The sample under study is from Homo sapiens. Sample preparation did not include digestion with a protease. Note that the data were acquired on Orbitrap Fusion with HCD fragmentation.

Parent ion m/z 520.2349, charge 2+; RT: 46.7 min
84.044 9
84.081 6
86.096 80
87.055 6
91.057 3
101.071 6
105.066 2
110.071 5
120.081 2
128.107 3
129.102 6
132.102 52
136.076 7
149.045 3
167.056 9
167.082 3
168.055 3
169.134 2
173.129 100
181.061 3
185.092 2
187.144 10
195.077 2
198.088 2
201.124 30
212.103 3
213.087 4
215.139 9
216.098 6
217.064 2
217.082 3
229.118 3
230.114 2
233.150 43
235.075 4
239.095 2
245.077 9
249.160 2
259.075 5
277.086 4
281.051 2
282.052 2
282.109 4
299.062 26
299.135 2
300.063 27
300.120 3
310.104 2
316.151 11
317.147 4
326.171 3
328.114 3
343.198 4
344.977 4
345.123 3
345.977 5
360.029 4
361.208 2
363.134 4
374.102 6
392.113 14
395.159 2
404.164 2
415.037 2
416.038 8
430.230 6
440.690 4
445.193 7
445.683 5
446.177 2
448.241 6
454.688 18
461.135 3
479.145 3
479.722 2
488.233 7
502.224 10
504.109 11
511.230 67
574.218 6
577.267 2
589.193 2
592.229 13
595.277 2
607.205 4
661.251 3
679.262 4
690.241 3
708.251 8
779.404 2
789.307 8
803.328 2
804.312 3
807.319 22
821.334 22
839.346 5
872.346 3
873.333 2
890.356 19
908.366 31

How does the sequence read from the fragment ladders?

The precursor m/z of 520.2349 at charge 2+ translates to a neutral mass of 1038.455 Da.

Stepping through the y ions from the C-terminus, beginning from water plus a proton (19.018):
y1 132.102: +113.084 = L/I
y2 233.150: +101.048 = T
y3 361.208: +128.058 = Q
y4 448.241: +87.033 = S
y5 595.277: +147.036 = M(+15.99)
y7 839.346: +244.069 = a gap (could be D + E, or M(+15.99) + P, in either order)
Step from the final y ion to the whole peptide (MH+): 200.12 = a gap (could be L/I + S, or T + V, in either order)

b series | from N-terminus | start H+ (1.007):
b2 201.124: +200.117 = a gap (could be L/I + S, or T + V, in either order)
b3 316.151: +115.027 = D
b4 445.193: +129.042 = E
b5 592.229: +147.036 = M(+15.99)
b6 679.262: +87.033 = S
b7 807.319: +128.057 = Q
b8 908.366: +101.047 = T
Step from the final b ion to the whole peptide (MH+ - H2O): 113.09 = L/I

Combined: {200.117}DEM[Oxidation]SQTL. These steps give only the mass of each gap. Read L as L or I.

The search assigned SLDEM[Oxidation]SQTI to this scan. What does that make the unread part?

200.117: SL, 200.116 by calculation
The peptide's calculated mass is 1038.454 Da.

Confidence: near certain
Assigned peaks: 132.10 [y1], 233.15 [y2], 361.21 [y3], 448.24 [y4], 595.28 [y5], 839.35 [y7], 201.12 [b2], 316.15 [b3], 445.19 [b4], 592.23 [b5], 679.26 [b6], 807.32 [b7], 908.37 [b8], 215.14 [y2-H2O], 343.20 [y3-H2O], 430.23 [y4-H2O], 577.27 [y5-H2O], 821.33 [y7-H2O], 574.22 [b5-H2O], 661.25 [b6-H2O], 789.31 [b7-H2O], 890.36 [b8-H2O], 173.13 [a2], 488.23 [precursor-CH4SO 2+], 511.23 [precursor-H2O 2+], 198.09 [internal-SQ-H2O], 212.10 [internal-QT-H2O], 216.10 [internal-SQ], 217.06 [internal-M[Oxidation]S-H2O], 217.08 [internal-DE-CO], 229.12 [internal-LD], 230.11 [internal-QT], 235.08 [internal-M[Oxidation]S], 245.08 [internal-DE], 259.08 [internal-EM[Oxidation]-H2O], 277.09 [internal-EM[Oxidation]], 299.14 [internal-SQT-H2O], 317.15 [internal-SQT], 345.12 [internal-M[Oxidation]SQ-H2O], 363.13 [internal-M[Oxidation]SQ], 374.10 [internal-DEM[Oxidation]-H2O], 392.11 [internal-DEM[Oxidation]], 479.15 [internal-DEM[Oxidation]S], 84.04 [immonium E-H2O], 86.10 [immonium L/I], 101.07 [immonium Q]